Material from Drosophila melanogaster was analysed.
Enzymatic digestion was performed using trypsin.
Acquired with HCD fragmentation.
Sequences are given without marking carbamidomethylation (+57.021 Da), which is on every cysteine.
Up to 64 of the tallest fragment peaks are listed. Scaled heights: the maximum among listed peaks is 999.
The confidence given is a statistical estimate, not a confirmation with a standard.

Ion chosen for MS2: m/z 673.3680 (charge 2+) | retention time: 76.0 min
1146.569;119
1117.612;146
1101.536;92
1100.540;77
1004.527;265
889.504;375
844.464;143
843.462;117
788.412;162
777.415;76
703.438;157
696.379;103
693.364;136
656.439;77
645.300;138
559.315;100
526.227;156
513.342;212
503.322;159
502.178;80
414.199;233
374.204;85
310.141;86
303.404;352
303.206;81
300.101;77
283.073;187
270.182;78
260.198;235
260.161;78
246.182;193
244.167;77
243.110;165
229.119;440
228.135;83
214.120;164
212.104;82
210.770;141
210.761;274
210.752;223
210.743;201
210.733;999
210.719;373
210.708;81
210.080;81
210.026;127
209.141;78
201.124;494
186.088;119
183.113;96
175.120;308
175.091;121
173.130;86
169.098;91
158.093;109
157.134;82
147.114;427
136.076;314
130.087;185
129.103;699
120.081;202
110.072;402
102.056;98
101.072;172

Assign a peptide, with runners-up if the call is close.
LDLDGETVKEVK 99%

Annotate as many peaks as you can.
147.114 [y1]; 246.182 [y2]; 503.322 [y4]; 703.438 [y6]; 889.504 [y8]; 1004.527 [y9]; 1117.612 [y10]; 559.315 [y10(2+)]; 229.119 [b2]; 129.103 [y1-H2O]; 130.087 [y1-NH3]; 201.124 [a2]; 102.056 [immonium E]

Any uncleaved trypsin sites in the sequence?
Number missed: 1, directly after K9.

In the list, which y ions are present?
y1, y2, y4, y6, y8, y9 and y10.

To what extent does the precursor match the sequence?
Theory gives m/z 673.3641; the error is then +5.8 ppm.

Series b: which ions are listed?
b2.